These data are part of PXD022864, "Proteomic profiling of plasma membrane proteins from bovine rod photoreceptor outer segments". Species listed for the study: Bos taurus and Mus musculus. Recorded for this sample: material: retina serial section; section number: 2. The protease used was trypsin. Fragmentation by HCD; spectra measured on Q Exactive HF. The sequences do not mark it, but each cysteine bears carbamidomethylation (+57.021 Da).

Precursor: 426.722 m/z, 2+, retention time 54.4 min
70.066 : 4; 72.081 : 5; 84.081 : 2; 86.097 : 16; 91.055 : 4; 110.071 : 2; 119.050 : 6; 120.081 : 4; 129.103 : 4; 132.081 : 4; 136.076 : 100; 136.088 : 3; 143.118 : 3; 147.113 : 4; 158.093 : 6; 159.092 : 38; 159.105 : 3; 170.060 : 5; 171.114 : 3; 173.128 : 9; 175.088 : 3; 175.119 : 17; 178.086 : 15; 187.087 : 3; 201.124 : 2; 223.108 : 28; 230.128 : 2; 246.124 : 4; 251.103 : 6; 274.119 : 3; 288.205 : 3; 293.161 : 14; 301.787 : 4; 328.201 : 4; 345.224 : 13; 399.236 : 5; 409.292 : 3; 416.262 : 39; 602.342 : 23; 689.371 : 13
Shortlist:
1. YSWAGLR | secure
Modified residues: none; Formula: C40H57N11O10; Monoisotopic mass: 851.4290 Da; Backbone bonds with an ion: 6 of 6; Source protein: Nuclear protein MDM1 (Mdm1, Q9D067); Residues: 34-40; Protein's organism: Mus musculus; Observed mass: 851.429 Da; Order taken from the database: none
Peak labels: 86.10 -> L/I immonium, 136.08 -> Y immonium, 143.12 -> int GL-CO, 158.09 -> y1-NH3, 159.09 -> W immonium, 171.11 -> int GL, 175.12 -> y1, 223.11 -> a2, 246.12 -> int SW-CO, 251.10 -> b2, 274.12 -> int SW, 288.21 -> y2, 293.16 -> y5-NH3²⁺, 328.20 -> y3-NH3, 345.22 -> y3, 399.24 -> y4-NH3, 416.26 -> y4, 602.34 -> y5, 689.37 -> y6